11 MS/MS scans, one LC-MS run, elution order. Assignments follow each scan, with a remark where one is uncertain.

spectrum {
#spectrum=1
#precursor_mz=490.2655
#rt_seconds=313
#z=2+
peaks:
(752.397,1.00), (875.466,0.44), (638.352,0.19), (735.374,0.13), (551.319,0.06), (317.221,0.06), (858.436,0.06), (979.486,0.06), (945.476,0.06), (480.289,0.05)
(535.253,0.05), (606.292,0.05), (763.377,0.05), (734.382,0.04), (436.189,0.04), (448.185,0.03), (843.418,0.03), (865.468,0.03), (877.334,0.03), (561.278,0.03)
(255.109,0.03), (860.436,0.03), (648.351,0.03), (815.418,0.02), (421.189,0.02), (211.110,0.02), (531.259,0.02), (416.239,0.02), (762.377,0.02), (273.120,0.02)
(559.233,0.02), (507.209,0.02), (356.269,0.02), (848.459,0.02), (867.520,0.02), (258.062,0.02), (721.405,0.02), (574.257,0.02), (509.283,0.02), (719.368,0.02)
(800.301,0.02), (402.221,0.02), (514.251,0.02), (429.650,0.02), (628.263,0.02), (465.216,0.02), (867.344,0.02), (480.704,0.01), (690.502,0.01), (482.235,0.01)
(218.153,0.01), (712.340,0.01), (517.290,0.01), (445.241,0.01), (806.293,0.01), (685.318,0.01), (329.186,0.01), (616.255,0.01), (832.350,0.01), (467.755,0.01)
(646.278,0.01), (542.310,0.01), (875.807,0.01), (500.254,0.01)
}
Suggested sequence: NINSAYVAK (99%)
Precursor error: +3.1 ppm
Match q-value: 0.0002
Labelled peaks: y7 = 752.397, y6 = 638.352, y7-NH3 = 735.374, y5 = 551.319, y3 = 317.221, y4 = 480.289, y7-H2O = 734.382, y8 = 865.468, internal-NSA-H2O = 255.109, b8-H2O = 815.418, b2-NH3 = 211.110, b7 = 762.377, internal-NSA = 273.120, y8-NH3 = 848.459, b5-H2O = 482.235, y2 = 218.153, b6-NH3 = 646.278, b5 = 500.254

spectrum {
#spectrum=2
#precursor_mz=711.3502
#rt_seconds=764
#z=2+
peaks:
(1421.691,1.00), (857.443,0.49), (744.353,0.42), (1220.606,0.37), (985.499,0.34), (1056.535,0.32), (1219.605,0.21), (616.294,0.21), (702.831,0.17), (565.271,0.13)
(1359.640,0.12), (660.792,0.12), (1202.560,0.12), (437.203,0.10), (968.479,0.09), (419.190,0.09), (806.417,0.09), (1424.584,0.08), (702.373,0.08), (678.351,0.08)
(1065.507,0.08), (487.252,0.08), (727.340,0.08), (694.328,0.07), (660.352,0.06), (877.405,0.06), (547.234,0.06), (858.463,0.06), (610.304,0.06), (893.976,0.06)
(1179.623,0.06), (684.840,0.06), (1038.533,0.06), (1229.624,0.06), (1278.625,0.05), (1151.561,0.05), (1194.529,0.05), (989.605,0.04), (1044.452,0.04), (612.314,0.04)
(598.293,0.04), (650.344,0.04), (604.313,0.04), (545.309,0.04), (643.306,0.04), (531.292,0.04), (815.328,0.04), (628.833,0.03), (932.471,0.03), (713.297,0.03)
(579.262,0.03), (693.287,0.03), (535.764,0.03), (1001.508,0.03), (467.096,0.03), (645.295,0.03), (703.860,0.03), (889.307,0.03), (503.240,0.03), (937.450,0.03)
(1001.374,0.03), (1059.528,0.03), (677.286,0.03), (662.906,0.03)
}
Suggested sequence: TTYAQLQEENPK (99%)
Precursor error: +1.7 ppm
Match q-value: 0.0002
Labelled peaks: precursor = 1421.691, y7 = 857.443, y6 = 744.353, y8 = 985.499, y9 = 1056.535, y10 = 1219.605, y5 = 616.294, precursor-NH3++ = 702.831, b5 = 565.271, y10-NH3 = 1202.560, b4 = 437.203, y8-NH3 = 968.479, b4-H2O = 419.190, b7 = 806.417, b6 = 678.351, y4 = 487.252, y6-NH3 = 727.340, y10++ = 610.304, y9-H2O = 1038.533, y5-H2O = 598.293

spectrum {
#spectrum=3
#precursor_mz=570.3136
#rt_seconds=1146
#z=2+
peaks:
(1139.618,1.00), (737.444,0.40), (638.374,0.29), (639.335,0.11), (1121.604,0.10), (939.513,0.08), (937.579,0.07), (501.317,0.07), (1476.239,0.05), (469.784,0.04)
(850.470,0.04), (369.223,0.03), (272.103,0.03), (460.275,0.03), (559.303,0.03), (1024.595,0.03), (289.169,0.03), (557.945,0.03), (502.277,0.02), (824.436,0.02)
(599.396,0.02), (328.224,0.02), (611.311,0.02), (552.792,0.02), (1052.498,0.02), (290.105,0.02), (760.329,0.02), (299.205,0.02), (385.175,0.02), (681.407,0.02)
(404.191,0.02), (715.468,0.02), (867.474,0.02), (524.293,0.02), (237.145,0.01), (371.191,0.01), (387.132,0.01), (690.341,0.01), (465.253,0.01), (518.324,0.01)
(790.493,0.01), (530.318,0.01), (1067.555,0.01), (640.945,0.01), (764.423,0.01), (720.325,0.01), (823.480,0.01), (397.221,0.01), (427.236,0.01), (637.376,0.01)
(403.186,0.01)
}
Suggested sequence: DSSIVHVLNR (90%)
Precursor error: +2.8 ppm
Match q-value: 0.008
Labelled peaks: precursor = 1139.618, y6 = 737.444, y5 = 638.374, y4 = 501.317, y6++ = 369.223, y8-H2O++ = 460.275, y9 = 1024.595, b4-H2O = 385.175, b4 = 403.186

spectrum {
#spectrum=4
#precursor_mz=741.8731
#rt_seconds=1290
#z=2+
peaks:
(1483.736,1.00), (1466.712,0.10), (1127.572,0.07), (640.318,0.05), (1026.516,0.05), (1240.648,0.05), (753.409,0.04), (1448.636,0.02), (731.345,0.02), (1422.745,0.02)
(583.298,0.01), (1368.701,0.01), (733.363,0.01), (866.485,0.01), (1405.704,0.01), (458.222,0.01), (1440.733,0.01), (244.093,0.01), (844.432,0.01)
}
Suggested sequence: NQITC(cam)LLGHNGAGK (90%)
Precursor error: -6.2 ppm
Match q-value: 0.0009
Labelled peaks: y11 = 1127.572, y7 = 640.318, y10 = 1026.516, y12 = 1240.648, y8 = 753.409, y6 = 583.298, y13 = 1368.701, precursor-NH3++ = 733.363, y9 = 866.485

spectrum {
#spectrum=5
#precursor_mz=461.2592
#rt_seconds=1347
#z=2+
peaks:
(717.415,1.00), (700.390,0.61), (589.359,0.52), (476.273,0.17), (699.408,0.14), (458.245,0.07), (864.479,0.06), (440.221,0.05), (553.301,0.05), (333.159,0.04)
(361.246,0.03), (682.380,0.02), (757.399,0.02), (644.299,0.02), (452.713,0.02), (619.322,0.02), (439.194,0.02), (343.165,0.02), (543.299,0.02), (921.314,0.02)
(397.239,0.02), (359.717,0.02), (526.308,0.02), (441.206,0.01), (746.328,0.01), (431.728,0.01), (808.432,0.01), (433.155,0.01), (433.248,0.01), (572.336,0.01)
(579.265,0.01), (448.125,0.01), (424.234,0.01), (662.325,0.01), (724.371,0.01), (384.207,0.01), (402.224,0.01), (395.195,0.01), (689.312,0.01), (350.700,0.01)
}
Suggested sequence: GFQIDTIK (99%)
Precursor error: +7.7 ppm
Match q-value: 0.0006
Species: Phytophthora nicotianae
Labelled peaks: y6 = 717.415, y6-NH3 = 700.390, y5 = 589.359, y4 = 476.273, y6-H2O = 699.408, y7 = 864.479, b3 = 333.159, y3 = 361.246, b7-H2O = 757.399, b6-H2O = 644.299, y5-NH3 = 572.336, y7-NH3++ = 424.234, b6 = 662.325, y6-NH3++ = 350.700

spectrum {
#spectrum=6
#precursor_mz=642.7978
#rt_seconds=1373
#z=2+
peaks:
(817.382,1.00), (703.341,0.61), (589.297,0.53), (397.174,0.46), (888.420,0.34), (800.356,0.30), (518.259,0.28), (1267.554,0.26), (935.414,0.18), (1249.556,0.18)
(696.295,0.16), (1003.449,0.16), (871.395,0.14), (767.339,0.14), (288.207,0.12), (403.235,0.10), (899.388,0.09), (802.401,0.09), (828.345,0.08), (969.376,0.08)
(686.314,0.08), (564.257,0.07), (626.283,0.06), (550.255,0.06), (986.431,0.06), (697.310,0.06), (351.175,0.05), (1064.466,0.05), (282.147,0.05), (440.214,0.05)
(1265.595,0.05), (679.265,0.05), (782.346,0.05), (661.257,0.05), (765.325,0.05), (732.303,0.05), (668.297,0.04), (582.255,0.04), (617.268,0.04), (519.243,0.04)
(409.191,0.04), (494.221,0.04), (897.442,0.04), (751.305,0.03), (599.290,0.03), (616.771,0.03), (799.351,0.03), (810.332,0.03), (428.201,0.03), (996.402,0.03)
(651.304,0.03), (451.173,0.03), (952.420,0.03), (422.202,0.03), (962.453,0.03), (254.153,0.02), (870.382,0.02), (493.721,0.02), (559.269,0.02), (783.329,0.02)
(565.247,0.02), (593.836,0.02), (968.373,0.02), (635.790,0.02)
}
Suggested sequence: (pyro)-QGLDANNADDLR (99%)
Precursor error: +5.3 ppm
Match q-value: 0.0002
Labelled peaks: y7 = 817.382, y6 = 703.341, y5 = 589.297, b4 = 397.174, y8 = 888.420, y7-NH3 = 800.356, y4 = 518.259, b7 = 696.295, y9 = 1003.449, y8-NH3 = 871.395, b8 = 767.339, y2 = 288.207, y3 = 403.235, y6-NH3 = 686.314, y10-NH3++ = 550.255, y9-NH3 = 986.431, b3 = 282.147, b7-NH3 = 679.265, b6 = 582.255, y7++ = 409.191, a3 = 254.153, y9-NH3++ = 493.721

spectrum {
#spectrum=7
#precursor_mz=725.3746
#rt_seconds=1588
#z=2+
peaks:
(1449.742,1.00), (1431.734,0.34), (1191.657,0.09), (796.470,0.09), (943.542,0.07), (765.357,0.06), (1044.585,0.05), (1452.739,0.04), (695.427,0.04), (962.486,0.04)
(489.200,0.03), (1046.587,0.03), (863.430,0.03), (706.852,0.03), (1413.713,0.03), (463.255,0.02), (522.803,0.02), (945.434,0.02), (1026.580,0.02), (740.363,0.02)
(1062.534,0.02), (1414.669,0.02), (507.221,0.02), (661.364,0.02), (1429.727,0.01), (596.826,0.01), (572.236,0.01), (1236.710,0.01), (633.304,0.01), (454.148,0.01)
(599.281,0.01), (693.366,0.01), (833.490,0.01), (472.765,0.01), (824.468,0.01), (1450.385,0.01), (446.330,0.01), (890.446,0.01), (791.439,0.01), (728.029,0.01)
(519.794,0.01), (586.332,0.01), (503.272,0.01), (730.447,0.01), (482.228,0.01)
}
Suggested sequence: EEFTFTNHALLK (90%)
Precursor error: +3.2 ppm
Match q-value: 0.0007
Species: Phytophthora nicotianae
Labelled peaks: precursor = 1449.742, y10 = 1191.657, y7 = 796.470, y8 = 943.542, y9 = 1044.585, y6 = 695.427, b4-H2O = 489.200, y9++ = 522.803, y9-H2O = 1026.580, b4 = 507.221

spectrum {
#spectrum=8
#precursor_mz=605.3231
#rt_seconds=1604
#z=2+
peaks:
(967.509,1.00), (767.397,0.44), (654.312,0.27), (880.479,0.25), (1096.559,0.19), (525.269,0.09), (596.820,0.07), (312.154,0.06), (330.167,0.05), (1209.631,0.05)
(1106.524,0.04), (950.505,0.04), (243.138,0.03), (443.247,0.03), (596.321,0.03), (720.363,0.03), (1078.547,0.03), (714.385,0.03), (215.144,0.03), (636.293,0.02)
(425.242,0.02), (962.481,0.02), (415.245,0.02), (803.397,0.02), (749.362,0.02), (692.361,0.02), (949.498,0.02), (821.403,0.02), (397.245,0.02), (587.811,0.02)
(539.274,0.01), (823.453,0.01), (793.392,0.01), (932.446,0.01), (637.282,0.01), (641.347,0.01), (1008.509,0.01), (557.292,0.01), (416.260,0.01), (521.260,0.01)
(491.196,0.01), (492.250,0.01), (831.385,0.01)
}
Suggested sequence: LESLLENYTK (99%)
Precursor error: +2.3 ppm
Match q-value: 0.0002
Labelled peaks: y8 = 967.509, y6 = 767.397, y5 = 654.312, y7 = 880.479, y9 = 1096.559, y4 = 525.269, precursor-NH3++ = 596.820, b3-H2O = 312.154, b3 = 330.167, b2 = 243.138, b4 = 443.247, precursor-H2O++ = 596.321, y9-H2O = 1078.547, y5-H2O = 636.293, b4-H2O = 425.242, b8 = 962.481, y8-H2O = 949.498, y5-NH3 = 637.282

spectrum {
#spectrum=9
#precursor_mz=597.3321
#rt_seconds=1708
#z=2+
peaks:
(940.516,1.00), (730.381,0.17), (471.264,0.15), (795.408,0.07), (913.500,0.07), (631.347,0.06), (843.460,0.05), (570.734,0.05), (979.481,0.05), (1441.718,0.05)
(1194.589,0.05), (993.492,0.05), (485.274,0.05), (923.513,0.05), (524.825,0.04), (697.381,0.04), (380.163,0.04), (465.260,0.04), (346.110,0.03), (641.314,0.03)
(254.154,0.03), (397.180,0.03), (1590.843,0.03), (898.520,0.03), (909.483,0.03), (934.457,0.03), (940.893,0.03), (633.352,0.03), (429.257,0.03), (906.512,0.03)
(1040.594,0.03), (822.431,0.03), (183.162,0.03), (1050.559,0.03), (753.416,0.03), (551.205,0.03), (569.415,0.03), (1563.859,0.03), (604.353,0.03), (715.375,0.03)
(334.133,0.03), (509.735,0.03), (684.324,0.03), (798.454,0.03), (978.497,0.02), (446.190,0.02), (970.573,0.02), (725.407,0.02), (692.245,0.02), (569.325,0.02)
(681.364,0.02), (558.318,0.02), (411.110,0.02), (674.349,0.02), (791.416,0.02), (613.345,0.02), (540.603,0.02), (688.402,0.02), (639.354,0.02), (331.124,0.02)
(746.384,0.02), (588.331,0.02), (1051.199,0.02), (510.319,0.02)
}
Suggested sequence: GPVPISGYLYK (80%)
Labelled peaks: y8 = 940.516, y6 = 730.381, internal-PISGYL = 631.347, y7 = 843.460, b3 = 254.154, precursor-H2O++ = 588.331

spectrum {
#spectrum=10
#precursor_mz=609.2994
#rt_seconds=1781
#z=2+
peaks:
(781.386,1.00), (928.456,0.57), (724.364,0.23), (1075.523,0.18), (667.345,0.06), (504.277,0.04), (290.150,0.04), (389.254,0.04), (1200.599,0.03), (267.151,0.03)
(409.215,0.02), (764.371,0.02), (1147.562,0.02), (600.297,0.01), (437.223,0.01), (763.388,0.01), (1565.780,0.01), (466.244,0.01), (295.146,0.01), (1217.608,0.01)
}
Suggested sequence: AAFFGGYDTLR (99%)
Precursor error: -2.8 ppm
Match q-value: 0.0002
Labelled peaks: y7 = 781.386, y8 = 928.456, y6 = 724.364, y9 = 1075.523, y5 = 667.345, y4 = 504.277, b3 = 290.150, y3 = 389.254, internal-FF-CO = 267.151, y7-NH3 = 764.371, precursor-H2O++ = 600.297, b4 = 437.223, internal-FF = 295.146

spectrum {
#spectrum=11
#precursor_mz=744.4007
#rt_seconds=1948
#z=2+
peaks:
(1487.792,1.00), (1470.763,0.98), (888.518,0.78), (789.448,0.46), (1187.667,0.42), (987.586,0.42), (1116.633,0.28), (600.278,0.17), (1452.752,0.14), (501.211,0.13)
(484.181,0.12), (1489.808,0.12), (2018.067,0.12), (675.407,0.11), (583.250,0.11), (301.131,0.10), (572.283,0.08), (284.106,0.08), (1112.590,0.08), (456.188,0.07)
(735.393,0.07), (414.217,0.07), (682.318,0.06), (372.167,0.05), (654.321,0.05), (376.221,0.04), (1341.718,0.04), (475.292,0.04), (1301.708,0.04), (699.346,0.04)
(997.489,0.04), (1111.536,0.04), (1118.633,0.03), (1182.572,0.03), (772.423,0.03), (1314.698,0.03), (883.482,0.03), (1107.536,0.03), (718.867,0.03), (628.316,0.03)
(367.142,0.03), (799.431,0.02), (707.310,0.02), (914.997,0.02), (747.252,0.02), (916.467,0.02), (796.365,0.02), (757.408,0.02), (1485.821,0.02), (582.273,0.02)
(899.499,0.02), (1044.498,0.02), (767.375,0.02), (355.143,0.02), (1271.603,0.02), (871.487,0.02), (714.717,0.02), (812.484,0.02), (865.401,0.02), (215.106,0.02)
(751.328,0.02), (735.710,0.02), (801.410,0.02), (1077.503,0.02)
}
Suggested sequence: WNAEVVNSLVSAAK (99%)
Precursor error: +5.9 ppm
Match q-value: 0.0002
Labelled peaks: precursor = 1487.792, y9 = 888.518, y8 = 789.448, y12 = 1187.667, y10 = 987.586, y11 = 1116.633, b5 = 600.278, b4 = 501.211, b4-NH3 = 484.181, y7 = 675.407, b5-NH3 = 583.250, b2 = 301.131, a5 = 572.283, b2-NH3 = 284.106, b10 = 1112.590, precursor-H2O++ = 735.393, b6-NH3 = 682.318, b3 = 372.167, y4 = 376.221, y5 = 475.292, y13 = 1301.708, b6 = 699.346, b11-NH3 = 1182.572, y8-NH3 = 772.423, b7-NH3 = 796.365, b5-H2O = 582.273, b3-NH3 = 355.143, y9-NH3 = 871.487

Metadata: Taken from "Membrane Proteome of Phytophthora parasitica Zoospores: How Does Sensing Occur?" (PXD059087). The sample originates from Phytophthora nicotianae. Sample details: material: zoospore flagella membrane fraction; time: zoospore stage; medium: V8 liquid medium, then 2% water agar for 7 days, zoospores released in water; extract: membrane-enriched (Mem-PER), SDS-PAGE gel band in-gel tryptic digest. Digestion of the proteins employed trypsin. MS used: timsTOF Pro.